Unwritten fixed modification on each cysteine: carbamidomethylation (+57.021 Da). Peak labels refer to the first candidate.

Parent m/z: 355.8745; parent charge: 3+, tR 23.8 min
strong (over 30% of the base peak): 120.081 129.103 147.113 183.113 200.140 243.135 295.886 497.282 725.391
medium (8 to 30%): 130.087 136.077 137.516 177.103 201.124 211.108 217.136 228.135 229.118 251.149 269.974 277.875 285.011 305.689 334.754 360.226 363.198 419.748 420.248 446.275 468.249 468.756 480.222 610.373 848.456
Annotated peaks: y1 +K 147.113 | y3 +NV 360.226 | y4 +H 497.282 | y5 +I 610.373 | y5 2+ 305.689 | y6 +D 725.391 | y6 2+ 363.198 | y7 2+ +L 419.748 | b2 +LN 228.135 | y1-H2O 129.103 | y1-NH3 130.087 | y8-NH3 2+ 468.249 | b2-NH3 211.108 | a2 200.140 | internal-LD-CO 201.124 | internal-LD 229.118 | internal-IH 251.149 | internal-DIHN 480.222
Assignment: LNLDIHNVK
Reliability: secure
Formula: C47H80N14O14; Monoisotopic mass: 1064.5978 Da; Share of listed intensity explained: 53%; Backbone bonds with an ion: 6 of 8; Measured neutral mass: 1064.602 Da; Residues whose order the peaks leave open: L1-N2, N7-V8

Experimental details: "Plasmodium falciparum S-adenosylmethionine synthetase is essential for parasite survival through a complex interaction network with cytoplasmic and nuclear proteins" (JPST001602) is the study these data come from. Conditions of this sample: organism: Plasmodium falciparum; strain: NF54; extract: streptavidin pull-down of biotinylated proteins; method: nanoLC-MS/MS Orbitrap Exploris 480 DDA positive mode. Protein cleavage by trypsin. Fragmentation: HCD.